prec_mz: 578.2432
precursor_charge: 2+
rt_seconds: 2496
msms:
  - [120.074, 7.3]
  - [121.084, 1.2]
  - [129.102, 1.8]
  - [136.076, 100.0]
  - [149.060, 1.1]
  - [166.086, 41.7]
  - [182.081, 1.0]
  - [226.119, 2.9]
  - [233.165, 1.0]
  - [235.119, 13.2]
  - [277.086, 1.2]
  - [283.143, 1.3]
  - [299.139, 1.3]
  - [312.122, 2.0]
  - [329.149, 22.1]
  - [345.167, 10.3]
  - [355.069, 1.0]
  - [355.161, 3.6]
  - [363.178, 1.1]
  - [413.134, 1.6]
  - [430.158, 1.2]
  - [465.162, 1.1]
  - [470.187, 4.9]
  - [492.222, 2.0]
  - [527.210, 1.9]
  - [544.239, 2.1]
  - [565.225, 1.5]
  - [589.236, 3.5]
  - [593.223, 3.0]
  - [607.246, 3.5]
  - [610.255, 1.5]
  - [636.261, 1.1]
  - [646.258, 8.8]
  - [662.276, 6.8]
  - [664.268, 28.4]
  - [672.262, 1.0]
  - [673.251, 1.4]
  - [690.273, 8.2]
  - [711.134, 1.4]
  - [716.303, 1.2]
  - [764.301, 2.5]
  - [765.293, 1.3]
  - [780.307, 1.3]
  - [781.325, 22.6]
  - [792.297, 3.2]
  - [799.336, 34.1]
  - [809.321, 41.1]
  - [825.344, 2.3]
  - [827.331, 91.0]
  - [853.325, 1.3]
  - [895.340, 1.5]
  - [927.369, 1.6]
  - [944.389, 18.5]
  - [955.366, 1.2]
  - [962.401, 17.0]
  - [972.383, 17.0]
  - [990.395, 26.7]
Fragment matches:
166.086,y1 +F
329.149,y2 +Y
235.119,b2 +HP
363.178,b3 +Q
492.222,b4 +E
607.246,b5 +D
664.268,b6 +G
827.331,b7 +Y
990.395,b8 +Y
345.167,b3-H2O
589.236,b5-H2O
646.258,b6-H2O
809.321,b7-H2O
972.383,b8-H2O
799.336,a7
962.401,a8
226.119,PQ internal
355.161,PQE internal
430.158,QEDG internal
465.162,EDGY internal
470.187,PQED internal
527.210,PQEDG internal
690.273,PQEDGY internal
136.076,Imm-Y
ID: HPQEDGYYF 99%
Modifications: none
Calculated mass: 1154.4669 Da
Precursor error: +4.3 ppm
Share of listed intensity explained: 83%
Bonds covered: 7 of 8
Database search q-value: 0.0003
Precursor neutral mass: 1154.472 Da

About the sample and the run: The material is from Homo sapiens. Conditions of this sample: strain: C1R.B*35:01; material: B-lymphoblastoid cells; genotype: transfected with HLA-B*35:01; treatment: uninfected; extract: HLA class I peptides immunopurified with W6/32 antibody; fraction: pool 8. No enzymatic digestion preceded the measurement of these peptides. The spectra were recorded on Q Exactive.